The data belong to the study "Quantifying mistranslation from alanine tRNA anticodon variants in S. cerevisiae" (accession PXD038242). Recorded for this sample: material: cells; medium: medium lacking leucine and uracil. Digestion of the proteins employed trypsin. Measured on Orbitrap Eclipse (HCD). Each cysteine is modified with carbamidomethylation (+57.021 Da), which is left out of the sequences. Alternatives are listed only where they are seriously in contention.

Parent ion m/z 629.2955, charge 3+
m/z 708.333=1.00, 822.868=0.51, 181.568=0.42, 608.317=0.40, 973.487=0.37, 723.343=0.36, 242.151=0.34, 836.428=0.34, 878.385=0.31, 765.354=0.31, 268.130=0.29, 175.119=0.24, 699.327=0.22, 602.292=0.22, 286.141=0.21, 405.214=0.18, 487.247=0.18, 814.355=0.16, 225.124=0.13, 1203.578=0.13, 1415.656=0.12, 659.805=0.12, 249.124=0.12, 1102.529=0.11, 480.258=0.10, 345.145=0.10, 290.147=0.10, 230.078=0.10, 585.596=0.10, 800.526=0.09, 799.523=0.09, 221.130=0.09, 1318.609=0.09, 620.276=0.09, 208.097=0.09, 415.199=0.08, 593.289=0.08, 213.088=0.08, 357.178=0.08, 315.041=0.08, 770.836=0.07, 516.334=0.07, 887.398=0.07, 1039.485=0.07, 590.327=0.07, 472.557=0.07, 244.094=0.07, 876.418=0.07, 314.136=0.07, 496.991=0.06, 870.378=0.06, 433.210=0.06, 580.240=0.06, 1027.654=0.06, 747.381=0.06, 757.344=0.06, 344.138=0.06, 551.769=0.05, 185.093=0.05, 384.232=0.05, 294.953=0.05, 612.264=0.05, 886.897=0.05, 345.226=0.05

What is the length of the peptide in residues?
A total of 16 residues.

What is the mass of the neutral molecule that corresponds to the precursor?
Taking the proton mass 1.00728 off the m/z and then multiplying by 3 gives 1884.865 Da.

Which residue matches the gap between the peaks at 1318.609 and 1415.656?
The peaks are 97.047 apart, matching proline (P) with residue mass 97.053.

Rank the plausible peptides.
- LQDNPDTEHLDQGFTR: secure, 99%

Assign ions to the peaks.
175.119 y1, 185.093 int(PD-CO), 213.088 int(PD), 221.130 int(FT-CO), 225.124 b2-NH3, 230.078 int(DN), 242.151 b2, 244.094 int(QD), 249.124 int(FT), 314.136 int(PDT), 357.178 b3, 480.258 y4, 487.247 y8^2, 551.769 y9^2, 580.240 int(PDTEH), 593.289 y10-H2O^2, 602.292 y10^2, 608.317 y5, 659.805 y11^2, 699.327 y12-H2O^2, 708.333 y12^2, 723.343 y6, 765.354 y13^2, 814.355 y14-NH3^2, 822.868 y14^2, 836.428 y7, 878.385 y15-NH3^2, 886.897 y15^2, 887.398 y15^2 isotope, 973.487 y8, 1102.529 y9, 1203.578 y10, 1318.609 y11, 1415.656 y12